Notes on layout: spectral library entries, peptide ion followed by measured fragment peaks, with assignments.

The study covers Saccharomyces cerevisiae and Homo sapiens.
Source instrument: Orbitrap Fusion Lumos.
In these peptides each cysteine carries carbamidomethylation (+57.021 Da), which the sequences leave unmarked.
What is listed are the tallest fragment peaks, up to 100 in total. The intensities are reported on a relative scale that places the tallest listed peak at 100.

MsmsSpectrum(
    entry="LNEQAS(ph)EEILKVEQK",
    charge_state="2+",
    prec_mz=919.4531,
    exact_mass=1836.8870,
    mz_values=[147.113, 149.443, 151.906, 152.057, 162.418, 162.475, 167.082, 169.098, 175.090, 175.119, 178.272, 183.113, 185.166, 194.067, 195.113, 198.124, 199.071, 201.124, 203.085, 214.119, 226.119, 226.156, 228.135, 239.151, 240.098, 240.135, 240.605, 241.082, 244.094, 245.078, 250.664, 257.162, 257.197, 258.109, 258.145, 268.165, 269.125, 275.172, 275.209, 316.091, 338.184, 340.151, 354.215, 356.196, 357.179, 363.361, 372.153, 372.225, 381.141, 386.204, 386.240, 404.216, 465.283, 500.321, 503.284, 525.241, 611.299, 613.404, 631.380, 677.304, 680.359, 683.869, 704.577, 712.473, 744.463, 747.895, 806.338, 811.543, 814.423, 843.919, 852.481, 857.548, 861.452, 870.466, 883.383, 907.470, 979.443, 986.591, 996.470, 1022.460, 1092.538, 1109.556, 1168.635, 1184.653, 1255.693, 1334.585, 1366.738, 1740.753, 1821.940],
    intensity_values=[13, 4, 4, 5, 4, 5, 5, 8, 41, 12, 94, 8, 6, 5, 7, 12, 10, 6, 18, 9, 42, 8, 29, 7, 8, 12, 5, 11, 6, 7, 10, 13, 10, 7, 8, 6, 6, 16, 29, 6, 10, 8, 17, 6, 23, 6, 12, 7, 6, 20, 8, 14, 7, 100, 25, 7, 7, 19, 22, 10, 8, 8, 6, 11, 15, 13, 7, 8, 6, 6, 8, 14, 10, 42, 8, 6, 7, 8, 12, 7, 7, 8, 7, 14, 42, 8, 11, 7, 7],
    ion=["y1", "", "", "", "", "", "", "", "", "", "", "", "", "", "", "", "", "", "", "", "", "", "b2", "", "", "", "", "", "", "", "", "y2-H2O", "", "", "y2-NH3", "", "", "y2", "", "", "", "b3-NH3", "", "", "b3", "", "internal NEQ", "", "", "y3-H2O", "", "y3", "", "", "y4", "", "", "", "y5", "", "", "", "", "", "y6", "", "", "", "", "", "", "y7", "", "precursor-H3PO4²⁺", "b8-H3PO4", "", "", "y8", "b9-H3PO4", "", "", "b10-H3PO4", "", "y10-H3PO4", "y11-H3PO4", "", "", "", ""]
)
Match confidence: 99%